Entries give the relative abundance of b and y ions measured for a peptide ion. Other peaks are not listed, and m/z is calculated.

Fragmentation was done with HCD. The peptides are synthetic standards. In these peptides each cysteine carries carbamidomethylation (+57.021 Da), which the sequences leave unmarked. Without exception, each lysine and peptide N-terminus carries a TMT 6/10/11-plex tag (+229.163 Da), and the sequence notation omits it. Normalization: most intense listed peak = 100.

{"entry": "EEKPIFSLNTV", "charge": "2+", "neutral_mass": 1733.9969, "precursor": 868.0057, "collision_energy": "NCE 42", "x": [118.086, 219.134, 359.213, 488.255, 528.329, 601.863, 624.382, 645.379, 701.921, 758.942, 845.513, 942.566, 1055.650, 1202.719, 1289.751], "I": [5, 23, 46, 56, 98, 94, 3, 100, 14, 21, 38, 12, 10, 7, 6], "assignment": ["y1+", "y2+", "b1+", "b2+", "b5++", "b6++", "y9++", "b7++", "b8++", "b9++", "b3+", "b4+", "b5+", "b6+", "b7+"]}

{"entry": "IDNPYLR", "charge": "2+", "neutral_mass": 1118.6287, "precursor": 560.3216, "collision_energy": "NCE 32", "x": [175.119, 288.203, 343.254, 458.281, 548.319, 572.324, 662.362, 669.377, 777.389, 832.440, 945.524], "I": [65, 4, 10, 72, 19, 100, 98, 9, 23, 54, 31], "assignment": ["y1+", "y2+", "b1+", "b2+", "y4+", "b3+", "y5+", "b4+", "y6+", "b5+", "b6+"]}

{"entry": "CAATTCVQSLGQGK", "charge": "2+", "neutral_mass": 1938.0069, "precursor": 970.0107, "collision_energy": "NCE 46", "x": [376.276, 390.201, 433.297, 461.238, 532.275, 561.356, 618.377, 633.323, 731.461, 734.370, 818.493, 894.401, 946.552, 993.469, 1121.528], "I": [23, 100, 22, 69, 56, 6, 16, 31, 5, 16, 5, 15, 2, 5, 3], "assignment": ["y1+", "b1+", "y2+", "b2+", "b3+", "y3+", "y4+", "b4+", "y5+", "b5+", "y6+", "b6+", "y7+", "b7+", "b8+"]}